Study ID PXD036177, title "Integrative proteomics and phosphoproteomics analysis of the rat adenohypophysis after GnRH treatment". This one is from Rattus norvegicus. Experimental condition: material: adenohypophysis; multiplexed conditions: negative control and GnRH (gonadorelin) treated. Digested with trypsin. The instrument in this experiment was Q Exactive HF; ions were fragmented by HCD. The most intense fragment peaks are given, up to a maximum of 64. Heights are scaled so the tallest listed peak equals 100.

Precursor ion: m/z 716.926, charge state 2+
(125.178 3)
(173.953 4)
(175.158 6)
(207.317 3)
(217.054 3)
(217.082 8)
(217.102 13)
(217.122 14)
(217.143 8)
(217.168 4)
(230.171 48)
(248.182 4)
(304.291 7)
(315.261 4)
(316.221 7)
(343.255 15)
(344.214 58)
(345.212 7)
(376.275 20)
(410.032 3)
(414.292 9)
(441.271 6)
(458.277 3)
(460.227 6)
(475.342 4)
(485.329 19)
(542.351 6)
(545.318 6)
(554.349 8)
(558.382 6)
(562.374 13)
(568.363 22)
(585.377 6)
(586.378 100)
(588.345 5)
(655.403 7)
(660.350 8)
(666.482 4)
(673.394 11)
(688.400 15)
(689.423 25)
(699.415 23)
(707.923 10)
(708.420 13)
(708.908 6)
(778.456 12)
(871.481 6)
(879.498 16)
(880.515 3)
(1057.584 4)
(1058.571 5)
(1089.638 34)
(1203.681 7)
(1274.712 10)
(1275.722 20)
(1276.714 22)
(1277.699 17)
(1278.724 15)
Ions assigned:
376.275: y1 +K[TMT6plex]
475.342: y2 +V
562.374: y3 +S
778.456: y5 +SE
879.498: y6 +T
1089.638: y8 +PL
545.318: y8++
344.214: b1 +[TMT6plex]-N
441.271: b2 +P
554.349: b3 +L
655.403: b4 +T
871.481: b6 +SE
1057.584: b8 +SV
316.221: a1
707.923: prec-H2O++
708.420: prec-NH3++
230.171: tag ion
Peptide call: [TMT6plex]-NPLTSESVK[TMT6plex]
Match probability: 99%
PTMs: a TMT 6/10/11-plex tag on the N-terminus and a TMT 6/10/11-plex tag on K9; Monoisotopic mass: 1431.8339 Da; Bonds covered: 7 of 8; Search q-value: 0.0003; Protein: Phosphoglucomutase 2 (Pgm2, F7FLB2); Precursor neutral mass: 1431.837 Da; Order taken from the database: S5-E6